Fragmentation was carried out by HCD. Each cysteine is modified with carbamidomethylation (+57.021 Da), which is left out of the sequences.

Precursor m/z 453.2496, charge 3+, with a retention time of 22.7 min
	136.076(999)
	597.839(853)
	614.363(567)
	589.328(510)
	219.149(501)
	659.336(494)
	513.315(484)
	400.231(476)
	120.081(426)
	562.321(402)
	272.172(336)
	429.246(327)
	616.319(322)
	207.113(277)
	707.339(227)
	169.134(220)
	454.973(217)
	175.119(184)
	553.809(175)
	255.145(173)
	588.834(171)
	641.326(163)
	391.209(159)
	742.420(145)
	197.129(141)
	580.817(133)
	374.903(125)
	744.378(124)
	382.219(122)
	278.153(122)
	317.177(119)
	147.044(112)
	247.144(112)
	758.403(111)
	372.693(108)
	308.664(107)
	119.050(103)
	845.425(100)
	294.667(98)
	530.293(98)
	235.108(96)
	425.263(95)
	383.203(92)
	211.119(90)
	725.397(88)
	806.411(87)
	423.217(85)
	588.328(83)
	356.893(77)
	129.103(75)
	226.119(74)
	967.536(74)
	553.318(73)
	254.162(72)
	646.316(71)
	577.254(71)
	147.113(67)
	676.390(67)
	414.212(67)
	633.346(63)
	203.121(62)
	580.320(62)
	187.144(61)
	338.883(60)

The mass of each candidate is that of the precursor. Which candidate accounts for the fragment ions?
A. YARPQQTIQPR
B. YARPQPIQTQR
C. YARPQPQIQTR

A
For the b and y ions, the match counts are 17 for A, 9 for B and 9 for C.

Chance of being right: 99%
Ions assigned: 136.08 immonium Y, 597.84 y10++, 614.36 y5, 589.33 y10-NH3++, 513.32 y4, 400.23 y3, 562.32 y9++, 272.17 y2, 616.32 b5, 207.11 a2, 175.12 y1, 553.81 y9-NH3++, 255.15 y2-NH3, 588.83 y10-H2O++, 391.21 b3, 742.42 y6, 744.38 b6, 382.22 y3-H2O, 372.69 b6++, 308.66 b5++, 845.43 b7, 235.11 b2, 383.20 y3-NH3, 725.40 y6-NH3, 423.22 b7++, 588.33 a5, 226.12 internal PQ, 967.54 y8, 553.32 y9-H2O++, 254.16 y2-H2O, 414.21 b7-H2O++